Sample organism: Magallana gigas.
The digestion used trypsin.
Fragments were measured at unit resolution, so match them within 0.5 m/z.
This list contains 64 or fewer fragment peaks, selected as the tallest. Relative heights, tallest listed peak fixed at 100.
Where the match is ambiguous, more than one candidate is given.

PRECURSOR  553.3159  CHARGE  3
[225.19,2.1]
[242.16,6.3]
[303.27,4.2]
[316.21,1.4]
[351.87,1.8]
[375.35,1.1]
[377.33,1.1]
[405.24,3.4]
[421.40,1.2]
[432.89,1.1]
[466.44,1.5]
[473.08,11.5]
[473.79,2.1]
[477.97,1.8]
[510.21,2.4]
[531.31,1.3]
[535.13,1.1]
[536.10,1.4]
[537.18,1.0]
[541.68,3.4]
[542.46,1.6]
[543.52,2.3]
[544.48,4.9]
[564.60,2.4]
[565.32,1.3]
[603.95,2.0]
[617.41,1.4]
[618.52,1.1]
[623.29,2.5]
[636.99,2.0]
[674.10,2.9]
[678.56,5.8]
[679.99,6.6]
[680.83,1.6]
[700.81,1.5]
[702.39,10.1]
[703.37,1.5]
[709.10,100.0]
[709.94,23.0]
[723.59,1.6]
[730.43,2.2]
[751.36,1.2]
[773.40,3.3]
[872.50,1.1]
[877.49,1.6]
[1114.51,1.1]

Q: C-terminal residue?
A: R = arginine.

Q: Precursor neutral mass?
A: Mass (neutral) 1656.926 Da, computed as (m/z − 1.00728) × 3.

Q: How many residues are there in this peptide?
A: It has 14 residues.

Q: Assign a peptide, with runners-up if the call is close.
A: LQPLHDLPNVLDKR
Confidence in the match: very strong, 99%

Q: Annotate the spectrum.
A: 303.27 = y2+ +KR, 603.95 = y10++, 709.10 = y12++ +PL, 473.08 = y12+++, 773.40 = y13++ +Q, 242.16 = b2+ +LQ, 564.60 = b10++, 678.56 = b12++ +LD, 225.19 = b2-NH3+

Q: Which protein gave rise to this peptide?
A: EF-hand domain-containing protein (A0A8W8MDN1), residues 142 to 155; the same sequence is also encoded elsewhere (other genes: 1).